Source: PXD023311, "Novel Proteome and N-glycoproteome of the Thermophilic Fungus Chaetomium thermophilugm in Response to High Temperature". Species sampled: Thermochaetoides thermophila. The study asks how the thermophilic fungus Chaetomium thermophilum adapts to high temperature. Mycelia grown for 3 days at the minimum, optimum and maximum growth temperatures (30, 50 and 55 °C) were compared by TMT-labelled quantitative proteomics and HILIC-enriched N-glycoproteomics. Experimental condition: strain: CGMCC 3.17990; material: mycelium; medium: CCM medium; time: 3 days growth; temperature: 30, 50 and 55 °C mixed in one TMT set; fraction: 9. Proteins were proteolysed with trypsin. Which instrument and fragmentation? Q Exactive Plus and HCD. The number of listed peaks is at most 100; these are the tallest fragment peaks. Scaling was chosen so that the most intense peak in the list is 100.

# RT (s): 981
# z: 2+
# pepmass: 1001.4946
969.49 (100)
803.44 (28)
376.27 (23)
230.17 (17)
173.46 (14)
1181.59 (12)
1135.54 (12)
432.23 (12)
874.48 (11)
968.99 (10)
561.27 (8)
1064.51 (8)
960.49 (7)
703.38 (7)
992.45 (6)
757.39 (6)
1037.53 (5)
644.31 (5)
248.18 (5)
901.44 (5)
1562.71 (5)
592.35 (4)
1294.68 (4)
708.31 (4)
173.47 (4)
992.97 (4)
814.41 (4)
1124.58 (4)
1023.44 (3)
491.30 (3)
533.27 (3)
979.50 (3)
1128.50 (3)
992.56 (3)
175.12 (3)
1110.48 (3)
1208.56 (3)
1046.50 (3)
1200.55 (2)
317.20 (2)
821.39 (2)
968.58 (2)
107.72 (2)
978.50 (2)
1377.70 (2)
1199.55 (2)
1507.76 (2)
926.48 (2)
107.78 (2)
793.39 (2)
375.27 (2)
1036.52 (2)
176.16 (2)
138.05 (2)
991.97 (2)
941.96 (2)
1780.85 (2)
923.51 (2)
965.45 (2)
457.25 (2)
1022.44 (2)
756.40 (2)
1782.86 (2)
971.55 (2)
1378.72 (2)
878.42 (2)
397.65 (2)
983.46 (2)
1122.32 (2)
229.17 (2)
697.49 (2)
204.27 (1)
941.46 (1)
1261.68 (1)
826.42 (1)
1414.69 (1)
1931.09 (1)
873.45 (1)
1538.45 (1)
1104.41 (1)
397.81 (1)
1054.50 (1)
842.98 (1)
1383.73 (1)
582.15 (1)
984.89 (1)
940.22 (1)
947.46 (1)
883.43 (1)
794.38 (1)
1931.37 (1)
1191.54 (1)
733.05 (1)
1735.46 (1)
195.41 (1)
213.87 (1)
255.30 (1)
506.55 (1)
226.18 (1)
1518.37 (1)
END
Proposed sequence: (+229.16)-SDEM(+15.99)IGSYAPNTDK(+229.16) - 99%
Formula: C79[13C]8H138N18[15N]2O31S
Matched intensity: 66%
Backbone bonds with an ion: 12 of 13
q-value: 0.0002
Protein match: Rho GDP-dissociation inhibitor-like protein (CTHT_0036910, G0S7N0)
Position in protein: 162-175
Fragment assignments: 230.17 tag ion, 317.20 b1, 376.27 y1, 432.23 b2, 491.30 y2, 533.27 a3, 561.27 b3, 592.35 y3, 644.31 b4-CH4SO, 708.31 b4, 757.39 b5-CH4SO, 793.39 a5, 803.44 y5, 814.41 b6-CH4SO, 821.39 b5, 874.48 y6, 878.42 b6, 901.44 b7-CH4SO, 965.45 b7, 969.49 precursor-CH4SO²⁺, 992.97 precursor-NH3²⁺, 1037.53 y7, 1064.51 b8-CH4SO, 1110.48 b8-H2O, 1124.58 y8, 1128.50 b8, 1135.54 b9-CH4SO, 1181.59 y9, 1199.55 b9, 1200.55 b9+i, 1294.68 y10, 1562.71 b13-CH4SO